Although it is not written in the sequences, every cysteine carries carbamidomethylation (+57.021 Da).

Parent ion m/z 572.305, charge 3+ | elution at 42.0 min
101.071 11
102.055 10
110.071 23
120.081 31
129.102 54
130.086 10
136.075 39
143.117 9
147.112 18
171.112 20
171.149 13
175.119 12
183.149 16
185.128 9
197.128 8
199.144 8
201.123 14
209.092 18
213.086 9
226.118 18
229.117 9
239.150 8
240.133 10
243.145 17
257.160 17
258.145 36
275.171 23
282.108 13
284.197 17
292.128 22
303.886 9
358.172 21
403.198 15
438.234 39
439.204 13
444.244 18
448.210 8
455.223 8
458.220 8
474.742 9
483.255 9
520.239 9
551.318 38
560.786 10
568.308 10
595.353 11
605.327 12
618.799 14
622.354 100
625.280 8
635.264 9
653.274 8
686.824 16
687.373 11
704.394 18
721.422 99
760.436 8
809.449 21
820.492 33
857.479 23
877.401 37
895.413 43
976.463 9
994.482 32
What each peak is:
imm(Q): 101.07
imm(E): 102.06
y1-H2O: 129.10
y1-NH3: 130.09
imm(Y): 136.08
internal VA-CO: 143.12
y1: 147.11
internal VA: 171.11
internal VV-CO: 171.15
internal AL: 185.13
internal VV: 199.14
internal TV: 201.12
internal DP: 213.09
b2-NH3: 226.12
b2: 243.15
y2-H2O: 257.16
y2-NH3: 258.15
y2: 275.17
internal VAL: 284.20
internal YQ: 292.13
b3: 358.17
y3: 438.23
b8-H2O(2+): 439.20
b8(2+): 448.21
b4: 455.22
y4: 551.32
b5: 568.31
y5-NH3: 605.33
y5: 622.35
y6-NH3: 704.39
y6: 721.42
y7: 820.49
b8-H2O: 877.40
b8: 895.41
b9-H2O: 976.46
b9: 994.48
Interpretation: NKDPLN[Ammonia-loss]ETVVALYQK 70%
Precursor neutral mass: 1713.893 Da

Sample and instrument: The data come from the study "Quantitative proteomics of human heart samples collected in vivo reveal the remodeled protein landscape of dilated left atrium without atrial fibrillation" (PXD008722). In terms of species, the sample is from Homo sapiens. Conditions of this sample: material: right atrium biopsy; clinical group: mitral valve regurgitation; fraction: 9. Cleaved with trypsin. The peptide ions were fragmented by HCD; the mass spectrometer was Q Exactive.